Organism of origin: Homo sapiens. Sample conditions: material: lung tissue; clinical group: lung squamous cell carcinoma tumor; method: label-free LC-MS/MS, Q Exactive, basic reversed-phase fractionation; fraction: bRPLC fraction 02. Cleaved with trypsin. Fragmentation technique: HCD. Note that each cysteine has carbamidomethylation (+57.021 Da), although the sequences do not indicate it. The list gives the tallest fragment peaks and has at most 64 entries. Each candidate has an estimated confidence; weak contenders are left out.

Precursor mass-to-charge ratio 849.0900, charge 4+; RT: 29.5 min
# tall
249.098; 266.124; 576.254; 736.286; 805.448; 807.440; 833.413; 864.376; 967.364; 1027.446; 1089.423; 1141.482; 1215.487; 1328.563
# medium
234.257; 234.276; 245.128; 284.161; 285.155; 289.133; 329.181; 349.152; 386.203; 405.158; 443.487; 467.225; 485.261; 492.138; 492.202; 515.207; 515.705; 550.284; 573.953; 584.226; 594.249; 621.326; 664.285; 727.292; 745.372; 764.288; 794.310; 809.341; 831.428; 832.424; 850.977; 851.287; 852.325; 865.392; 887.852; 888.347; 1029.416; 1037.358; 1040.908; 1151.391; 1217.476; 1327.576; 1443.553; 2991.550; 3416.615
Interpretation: HQSACKDSDWPFCSDEDWNYKCPSGCR at M+1
Estimated probability: 90%
Formula: C141H198N42O49S4 | Intensity explained: 56% | Bonds covered: 12 of 26 | From protein: Fibrinogen alpha chain (FGA, P02671) | Residues: 43-69 | Species: Homo sapiens | Observed mass: 3392.331 Da (M+1 peak)
Peak identities: 576.254: y5 | 736.286: y6 | 864.376: y7 | 266.124: b2 | 1027.446: y8 | 1141.482: y9 | 1215.487: b10 | 1089.423: y17²⁺ | 967.364: y15²⁺ | 249.098: b2-NH3 | 1040.908: y16²⁺ | 1327.576: y10 | 1029.416: b9 | 515.705: b9²⁺ 13C | 245.128: int PF | 492.138: int CSDE | 584.226: b5 | 809.341: b7-H2O | 405.158: int PFC | 515.207: b9²⁺ | 664.285: y10²⁺ | 289.133: int CK